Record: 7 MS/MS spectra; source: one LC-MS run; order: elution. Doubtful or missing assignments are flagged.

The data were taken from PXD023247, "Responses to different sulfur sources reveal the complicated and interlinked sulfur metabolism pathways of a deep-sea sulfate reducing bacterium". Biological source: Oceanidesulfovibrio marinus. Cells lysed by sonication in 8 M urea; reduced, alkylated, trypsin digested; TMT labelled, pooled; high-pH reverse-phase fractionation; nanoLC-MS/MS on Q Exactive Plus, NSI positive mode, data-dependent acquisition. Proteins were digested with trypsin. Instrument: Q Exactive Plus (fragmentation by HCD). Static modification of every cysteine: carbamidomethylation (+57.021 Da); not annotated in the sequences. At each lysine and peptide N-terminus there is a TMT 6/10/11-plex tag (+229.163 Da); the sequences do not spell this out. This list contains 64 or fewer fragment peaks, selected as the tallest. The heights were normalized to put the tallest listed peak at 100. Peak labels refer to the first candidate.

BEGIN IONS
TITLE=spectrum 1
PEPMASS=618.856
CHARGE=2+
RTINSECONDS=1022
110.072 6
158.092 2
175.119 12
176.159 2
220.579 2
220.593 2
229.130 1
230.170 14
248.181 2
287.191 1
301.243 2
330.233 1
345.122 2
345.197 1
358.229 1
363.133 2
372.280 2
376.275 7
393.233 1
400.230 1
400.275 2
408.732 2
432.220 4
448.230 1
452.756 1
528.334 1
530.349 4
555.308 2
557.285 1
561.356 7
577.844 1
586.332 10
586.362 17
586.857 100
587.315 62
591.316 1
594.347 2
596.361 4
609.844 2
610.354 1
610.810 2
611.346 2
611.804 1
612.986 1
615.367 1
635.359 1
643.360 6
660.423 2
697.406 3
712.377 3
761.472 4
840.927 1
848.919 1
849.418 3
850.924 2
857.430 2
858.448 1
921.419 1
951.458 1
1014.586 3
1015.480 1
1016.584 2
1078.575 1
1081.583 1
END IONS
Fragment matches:
precursor-CH4SO++: 586.86
whole tag: 230.17
y1: 376.28
b4: 643.36
y3-CH4SO: 530.35
b2: 400.28
y3: 594.35
a2: 372.28
precursor-H2O++: 609.84
b1: 287.19
a4: 615.37
b3: 528.33
Sequence: GIQDAM(+15.99)K
Reliability: 90%
Other possibilities: none found
Calculated monoisotopic mass: 1235.6950 Da

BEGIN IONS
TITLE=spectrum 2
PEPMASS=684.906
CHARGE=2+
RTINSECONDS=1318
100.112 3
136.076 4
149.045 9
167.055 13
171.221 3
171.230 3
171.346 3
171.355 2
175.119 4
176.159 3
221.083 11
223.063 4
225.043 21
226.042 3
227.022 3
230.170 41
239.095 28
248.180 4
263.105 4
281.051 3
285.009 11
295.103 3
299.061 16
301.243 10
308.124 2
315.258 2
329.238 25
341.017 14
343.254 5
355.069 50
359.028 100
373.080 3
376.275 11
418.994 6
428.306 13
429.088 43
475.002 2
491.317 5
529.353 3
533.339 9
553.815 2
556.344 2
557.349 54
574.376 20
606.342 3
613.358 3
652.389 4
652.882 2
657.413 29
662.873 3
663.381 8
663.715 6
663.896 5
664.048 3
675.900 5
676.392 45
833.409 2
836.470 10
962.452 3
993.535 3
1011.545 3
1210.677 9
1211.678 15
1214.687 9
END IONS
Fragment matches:
precursor-NH3++: 676.39
whole tag: 230.17
y1: 376.28
y5: 836.47
b2: 533.34
precursor-H2O++: 675.90
immonium Y: 136.08
b3-NH3: 613.36
b6: 993.54
Sequence: FRPYAEK
Reliability: 70%
Other possibilities: none found

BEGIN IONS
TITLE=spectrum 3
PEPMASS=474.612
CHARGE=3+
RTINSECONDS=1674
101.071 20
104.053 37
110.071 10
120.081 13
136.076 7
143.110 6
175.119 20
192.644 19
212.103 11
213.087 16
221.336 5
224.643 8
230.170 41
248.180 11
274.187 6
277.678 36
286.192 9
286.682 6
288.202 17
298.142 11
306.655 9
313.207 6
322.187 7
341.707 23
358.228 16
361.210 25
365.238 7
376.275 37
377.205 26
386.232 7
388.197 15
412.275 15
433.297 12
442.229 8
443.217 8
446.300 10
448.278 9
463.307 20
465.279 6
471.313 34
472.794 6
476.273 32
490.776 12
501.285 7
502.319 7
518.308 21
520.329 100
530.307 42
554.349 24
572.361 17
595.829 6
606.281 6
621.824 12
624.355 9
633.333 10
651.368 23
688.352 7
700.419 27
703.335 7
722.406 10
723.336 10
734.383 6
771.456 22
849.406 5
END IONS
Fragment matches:
y3: 520.33
whole tag: 230.17
y1: 376.28
immonium M: 104.05
b3: 471.31
b5: 700.42
b4-H2O: 554.35
y4: 651.37
b6: 771.46
y2: 463.31
immonium Q: 101.07
b4: 572.36
b2: 358.23
y5: 722.41
y3-H2O: 502.32
Sequence: GALTQAMGSK
Reliability: 99%
Other possibilities: none found
Calculated monoisotopic mass: 1420.8114 Da

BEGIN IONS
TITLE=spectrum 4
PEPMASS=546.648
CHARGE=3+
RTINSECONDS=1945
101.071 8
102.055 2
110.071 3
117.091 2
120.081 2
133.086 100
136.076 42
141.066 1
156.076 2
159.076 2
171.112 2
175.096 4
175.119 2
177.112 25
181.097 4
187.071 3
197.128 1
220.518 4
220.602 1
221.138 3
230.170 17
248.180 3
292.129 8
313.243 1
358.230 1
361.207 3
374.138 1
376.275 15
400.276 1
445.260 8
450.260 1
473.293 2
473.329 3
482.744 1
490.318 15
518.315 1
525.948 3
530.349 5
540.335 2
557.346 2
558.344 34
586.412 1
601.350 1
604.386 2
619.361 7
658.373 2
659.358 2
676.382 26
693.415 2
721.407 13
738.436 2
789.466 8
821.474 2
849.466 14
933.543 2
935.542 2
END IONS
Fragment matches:
immonium Y: 136.08
b4: 558.34
y4: 676.38
whole tag: 230.17
y1: 376.28
y2: 490.32
b6: 849.47
b5: 721.41
b3: 445.26
immonium Q: 101.07
internal YQ: 292.13
y5: 789.47
y3: 619.36
a4: 530.35
internal GE: 187.07
internal AS: 159.08
y4-NH3: 659.36
internal LG: 171.11
a5: 693.42
immonium E: 102.06
a6: 821.47
y2-NH3: 473.29
y4-H2O: 658.37
b4-H2O: 540.34
y6-H2O++: 450.26
internal AS-H2O: 141.07
y3-H2O: 601.35
b2: 358.23
Sequence: GASIYQLGENK
Reliability: 99%
Other possibilities: none found
Calculated monoisotopic mass: 1636.9190 Da

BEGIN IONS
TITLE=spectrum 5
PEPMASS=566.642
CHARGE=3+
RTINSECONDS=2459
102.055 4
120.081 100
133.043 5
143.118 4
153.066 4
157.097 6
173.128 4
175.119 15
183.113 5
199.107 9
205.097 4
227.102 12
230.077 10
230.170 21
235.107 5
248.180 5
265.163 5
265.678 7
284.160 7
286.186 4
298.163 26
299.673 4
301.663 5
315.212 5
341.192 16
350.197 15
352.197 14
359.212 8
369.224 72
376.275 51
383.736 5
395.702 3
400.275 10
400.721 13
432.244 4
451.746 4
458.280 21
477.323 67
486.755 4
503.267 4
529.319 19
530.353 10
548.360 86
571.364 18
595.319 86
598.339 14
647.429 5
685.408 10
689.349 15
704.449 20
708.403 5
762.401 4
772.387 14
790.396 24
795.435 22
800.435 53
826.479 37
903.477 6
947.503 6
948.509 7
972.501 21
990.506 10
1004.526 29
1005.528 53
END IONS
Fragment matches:
y5: 595.32
y3: 369.22
y5++: 298.16
b5: 790.40
y7: 795.44
b7-H2O: 972.50
whole tag: 230.17
b3: 529.32
b4: 689.35
y1: 175.12
y3-NH3: 352.20
b5-H2O: 772.39
b7: 990.51
b2: 400.28
b6: 903.48
y6: 708.40
immonium C(cam): 133.04
immonium E: 102.06
a5: 762.40
Sequence: GLECTLSLPEPPR
Reliability: 99%
Other possibilities: none found
Calculated monoisotopic mass: 1696.9021 Da

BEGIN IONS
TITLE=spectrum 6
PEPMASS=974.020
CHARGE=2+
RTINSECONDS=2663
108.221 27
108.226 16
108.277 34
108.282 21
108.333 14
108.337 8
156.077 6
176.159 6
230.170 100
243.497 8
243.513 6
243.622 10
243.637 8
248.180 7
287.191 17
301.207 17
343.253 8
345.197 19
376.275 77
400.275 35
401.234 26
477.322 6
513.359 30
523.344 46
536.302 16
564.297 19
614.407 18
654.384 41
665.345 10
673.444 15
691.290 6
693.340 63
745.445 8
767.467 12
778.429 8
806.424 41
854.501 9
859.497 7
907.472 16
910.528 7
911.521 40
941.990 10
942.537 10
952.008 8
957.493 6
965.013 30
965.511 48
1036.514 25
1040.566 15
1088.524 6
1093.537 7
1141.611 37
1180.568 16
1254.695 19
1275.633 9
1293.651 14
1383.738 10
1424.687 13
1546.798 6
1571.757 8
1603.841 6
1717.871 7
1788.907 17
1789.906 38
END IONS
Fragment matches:
whole tag: 230.17
y1: 376.28
precursor-NH3++: 965.51
precursor-H2O++: 965.01
b1: 287.19
y4: 673.44
b13: 1571.76
b4: 691.29
b9: 1088.52
y2: 477.32
Sequence: GECDALAAAWPVTK
Reliability: 90%
Other possibilities: none found
Calculated monoisotopic mass: 1946.0337 Da

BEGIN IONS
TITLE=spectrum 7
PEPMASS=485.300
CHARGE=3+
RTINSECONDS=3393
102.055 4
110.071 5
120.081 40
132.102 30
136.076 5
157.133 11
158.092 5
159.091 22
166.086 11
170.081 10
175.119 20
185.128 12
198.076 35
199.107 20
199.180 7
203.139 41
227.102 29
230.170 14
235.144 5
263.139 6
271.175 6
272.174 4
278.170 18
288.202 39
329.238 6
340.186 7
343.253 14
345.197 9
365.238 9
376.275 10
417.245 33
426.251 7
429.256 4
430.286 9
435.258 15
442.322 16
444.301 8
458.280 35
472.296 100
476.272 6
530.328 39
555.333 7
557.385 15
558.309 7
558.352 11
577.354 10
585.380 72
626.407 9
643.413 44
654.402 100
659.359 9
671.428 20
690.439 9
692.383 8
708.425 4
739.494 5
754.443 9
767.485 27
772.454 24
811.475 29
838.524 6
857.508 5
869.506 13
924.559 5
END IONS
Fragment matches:
b2: 472.30
b3: 585.38
y5: 643.41
y2: 288.20
y4: 530.33
y3: 417.25
internal PE: 227.10
b5: 811.48
y6: 772.45
internal PE-CO: 199.11
y1: 175.12
a3: 557.39
y7++: 435.26
whole tag: 230.17
b1: 343.25
y7: 869.51
y6-H2O: 754.44
a2: 444.30
y7-H2O++: 426.25
internal EIP: 340.19
y2-NH3: 271.18
y1-NH3: 158.09
b6: 924.56
immonium E: 102.06
Sequence: LEIPELIELR
Reliability: 99%
Other possibilities: none found
Calculated monoisotopic mass: 1452.8755 Da